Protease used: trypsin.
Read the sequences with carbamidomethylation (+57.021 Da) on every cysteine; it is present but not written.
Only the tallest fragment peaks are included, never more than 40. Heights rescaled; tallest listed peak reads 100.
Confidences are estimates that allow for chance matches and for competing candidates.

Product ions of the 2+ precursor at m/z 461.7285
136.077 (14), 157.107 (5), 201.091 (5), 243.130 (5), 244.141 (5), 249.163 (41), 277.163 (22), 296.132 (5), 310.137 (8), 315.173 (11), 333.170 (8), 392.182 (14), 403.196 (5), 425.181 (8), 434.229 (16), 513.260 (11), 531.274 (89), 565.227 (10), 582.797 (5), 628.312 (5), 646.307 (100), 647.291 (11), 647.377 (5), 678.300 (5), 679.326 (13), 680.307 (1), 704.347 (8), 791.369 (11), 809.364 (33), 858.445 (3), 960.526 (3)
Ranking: {"LYDPTEGK": "confident"}
Calculated monoisotopic mass: 921.4444 Da
Precursor mass error: -2.1 ppm
Intensity explained: 77%
Cleavages seen: 5 of 7
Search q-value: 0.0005
Precursor neutral mass: 921.442 Da
Order taken from the database: E6-K8
Annotated peaks: imm. Y 136.08, a2 249.16, b2 277.16, y3-H2O 315.17, y3 333.17, b3 392.18, y4 434.23, y5-H2O 513.26, y5 531.27, y6-H2O 628.31, y6 646.31, y7-H2O 791.37, y7 809.36